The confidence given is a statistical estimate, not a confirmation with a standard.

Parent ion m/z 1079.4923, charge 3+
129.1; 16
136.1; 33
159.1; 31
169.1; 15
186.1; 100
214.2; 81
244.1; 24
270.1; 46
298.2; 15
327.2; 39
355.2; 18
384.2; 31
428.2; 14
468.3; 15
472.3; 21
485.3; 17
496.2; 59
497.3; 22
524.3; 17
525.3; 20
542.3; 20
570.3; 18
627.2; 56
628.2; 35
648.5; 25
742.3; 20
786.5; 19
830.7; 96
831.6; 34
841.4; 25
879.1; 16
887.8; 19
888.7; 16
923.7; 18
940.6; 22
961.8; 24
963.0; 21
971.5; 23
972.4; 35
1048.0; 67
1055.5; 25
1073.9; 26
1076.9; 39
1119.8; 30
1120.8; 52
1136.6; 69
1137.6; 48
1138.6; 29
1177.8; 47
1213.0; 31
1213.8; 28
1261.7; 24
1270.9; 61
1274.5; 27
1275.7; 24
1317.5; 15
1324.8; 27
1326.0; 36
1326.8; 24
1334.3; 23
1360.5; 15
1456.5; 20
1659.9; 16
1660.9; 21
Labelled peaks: {"270.1": "y2", "496.2": "y4", "627.2": "y5", "742.3": "y6", "841.4": "y7", "940.6": "y8", "1136.6": "y10", "1360.5": "y12", "1659.9": "y15", "830.7": "y15^2+", "887.8": "y16^2+", "961.8": "y17^2+", "1076.9": "y19^2+", "1119.8": "y20^2+", "1213.0": "y22^2+", "1334.3": "y24^2+", "214.2": "b2", "327.2": "b3", "384.2": "b4", "570.3": "b5", "879.1": "y16-18^2+", "186.1": "a2", "542.3": "a5", "159.1": "imm W", "497.3": "y4 isotope", "1137.6": "y10 isotope", "1660.9": "y15 isotope"}
First choice: NVLGWQDANSTEFDPTTSHPVVVDMPEHN - near certain, 99%
Modified residues: none; Chemical formula: C140H206N38O49S; Calculated monoisotopic mass: 3235.4517 Da; From protein: CTP synthase 1 (CTPS1, P17812); Species: Homo sapiens; Precursor neutral mass: 3235.455 Da

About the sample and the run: Species of origin: Homo sapiens. Sample conditions: strain: HEK293T; material: cells; extract: GFP-Trap immunoprecipitate, on-bead tryptic digest. Proteins were proteolysed with trypsin. Instrument = Orbitrap Fusion; fragmentation = HCD. Fragments were measured at unit resolution, so match them within 0.5 m/z.